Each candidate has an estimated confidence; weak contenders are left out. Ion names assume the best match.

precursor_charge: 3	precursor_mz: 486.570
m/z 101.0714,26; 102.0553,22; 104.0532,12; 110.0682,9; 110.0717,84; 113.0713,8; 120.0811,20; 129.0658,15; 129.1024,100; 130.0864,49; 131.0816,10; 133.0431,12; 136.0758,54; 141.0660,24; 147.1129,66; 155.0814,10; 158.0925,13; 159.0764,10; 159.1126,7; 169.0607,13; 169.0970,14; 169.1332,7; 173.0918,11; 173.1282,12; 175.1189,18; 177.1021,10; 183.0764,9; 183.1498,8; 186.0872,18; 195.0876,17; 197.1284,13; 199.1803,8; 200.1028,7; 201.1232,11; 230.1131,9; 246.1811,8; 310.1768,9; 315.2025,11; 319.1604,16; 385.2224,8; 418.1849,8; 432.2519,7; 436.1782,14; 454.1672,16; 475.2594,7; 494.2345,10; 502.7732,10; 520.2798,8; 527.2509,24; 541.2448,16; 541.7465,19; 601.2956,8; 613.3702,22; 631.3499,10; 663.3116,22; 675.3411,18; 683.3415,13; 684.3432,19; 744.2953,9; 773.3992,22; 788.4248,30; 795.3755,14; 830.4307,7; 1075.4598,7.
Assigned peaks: 104.0532 (Imm-M), 110.0717 (Imm-H), 129.1024 (y1-18), 130.0864 (y1-17), 133.0431 (Imm-C(cam)), 147.1129 (y1), 195.0876 (b2), 246.1811 (y2), 418.1849 (TRC[Carbamidomethyl] internal), 436.1782 (b8(2+)), 454.1672 (b5), 502.7732 (y8(2+)), 541.2448 (b10(2+)), 541.7465 (b10(2+)+i)
Top hit: HGGSDTRC[Carbamidomethyl]PLMVK [99%]
Mods: carbamidomethylation on C8
Molecular formula: C59H100N20O19S2
Calculated mass: 1456.6915 Da
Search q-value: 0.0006
Observed mass: 1456.688 Da
Residues the ladder does not order: H1-G2, G3-D5, T6-C8, P9-L10

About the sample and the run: The sample comes from Sparus aurata. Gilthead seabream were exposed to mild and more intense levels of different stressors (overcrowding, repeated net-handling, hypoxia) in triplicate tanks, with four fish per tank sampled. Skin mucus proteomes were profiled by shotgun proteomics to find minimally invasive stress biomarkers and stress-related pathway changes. Experimental condition: material: skin mucus; treatment: hypoxia. Protease: trypsin. MS used: Q Exactive.